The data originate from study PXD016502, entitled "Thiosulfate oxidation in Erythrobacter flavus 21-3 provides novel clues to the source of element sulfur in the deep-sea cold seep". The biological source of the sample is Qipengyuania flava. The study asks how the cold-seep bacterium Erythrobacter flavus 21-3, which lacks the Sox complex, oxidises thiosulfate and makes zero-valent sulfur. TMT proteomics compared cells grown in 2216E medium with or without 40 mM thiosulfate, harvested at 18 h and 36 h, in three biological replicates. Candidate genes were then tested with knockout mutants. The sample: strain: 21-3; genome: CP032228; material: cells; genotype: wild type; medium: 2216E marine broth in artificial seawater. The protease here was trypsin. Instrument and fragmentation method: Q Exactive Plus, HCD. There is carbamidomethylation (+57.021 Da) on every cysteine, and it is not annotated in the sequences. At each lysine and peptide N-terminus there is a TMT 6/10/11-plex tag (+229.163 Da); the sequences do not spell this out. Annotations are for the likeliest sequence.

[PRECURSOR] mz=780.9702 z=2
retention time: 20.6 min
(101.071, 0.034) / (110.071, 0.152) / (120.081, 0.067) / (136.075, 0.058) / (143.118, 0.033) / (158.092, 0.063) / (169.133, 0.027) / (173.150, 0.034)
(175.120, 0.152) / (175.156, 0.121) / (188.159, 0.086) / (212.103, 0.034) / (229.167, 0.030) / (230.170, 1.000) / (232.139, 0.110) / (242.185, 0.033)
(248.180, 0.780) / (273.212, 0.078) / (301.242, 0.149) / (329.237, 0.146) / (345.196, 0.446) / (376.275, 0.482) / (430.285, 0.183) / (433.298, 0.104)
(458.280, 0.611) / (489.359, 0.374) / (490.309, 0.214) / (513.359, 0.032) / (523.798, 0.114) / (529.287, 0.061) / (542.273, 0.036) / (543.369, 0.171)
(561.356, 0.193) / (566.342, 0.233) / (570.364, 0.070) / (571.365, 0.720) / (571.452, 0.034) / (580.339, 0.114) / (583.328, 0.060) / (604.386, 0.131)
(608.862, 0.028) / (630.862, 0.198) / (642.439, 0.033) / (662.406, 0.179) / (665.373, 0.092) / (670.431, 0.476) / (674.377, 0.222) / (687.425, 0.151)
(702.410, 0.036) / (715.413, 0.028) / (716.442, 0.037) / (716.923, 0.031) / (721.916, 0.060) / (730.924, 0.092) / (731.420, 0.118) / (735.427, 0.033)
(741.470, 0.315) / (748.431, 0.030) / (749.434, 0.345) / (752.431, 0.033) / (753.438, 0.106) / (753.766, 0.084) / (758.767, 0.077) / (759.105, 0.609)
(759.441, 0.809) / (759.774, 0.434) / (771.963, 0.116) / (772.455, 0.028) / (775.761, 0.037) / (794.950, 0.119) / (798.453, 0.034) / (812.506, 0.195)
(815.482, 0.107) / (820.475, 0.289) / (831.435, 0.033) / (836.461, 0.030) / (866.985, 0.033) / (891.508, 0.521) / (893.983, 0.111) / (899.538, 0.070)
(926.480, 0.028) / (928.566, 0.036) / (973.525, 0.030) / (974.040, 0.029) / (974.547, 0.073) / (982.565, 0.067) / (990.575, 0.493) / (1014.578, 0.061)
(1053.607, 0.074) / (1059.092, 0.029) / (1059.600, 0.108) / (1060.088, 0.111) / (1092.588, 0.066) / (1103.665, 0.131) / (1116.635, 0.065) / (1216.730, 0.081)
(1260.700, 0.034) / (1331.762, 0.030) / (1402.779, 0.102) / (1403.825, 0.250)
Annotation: {"230.170": "tag ion", "571.365": "b3", "458.280": "b2", "891.508": "y8", "990.575": "y9", "376.275": "y1", "670.431": "b4", "345.196": "b1", "749.434": "y6", "741.470": "b5", "820.475": "y7", "812.506": "b6", "561.356": "y4", "430.285": "a2", "662.406": "y5", "543.369": "a3", "1103.665": "y10", "731.420": "y6-H2O", "771.963": "prec-H2O++", "433.298": "y2", "1053.607": "b9-H2O", "899.538": "b7", "642.439": "a4", "772.455": "prec-NH3++"}
Top candidate: DLIVAASTAGGK - near certain
Chemical formula: C63[13C]8H123N15[15N]2O21; Explained intensity: 46%; Taxon: Qipengyuania flava; Neutral mass: 1559.926 Da; Order not shown by the fragments: A9-G10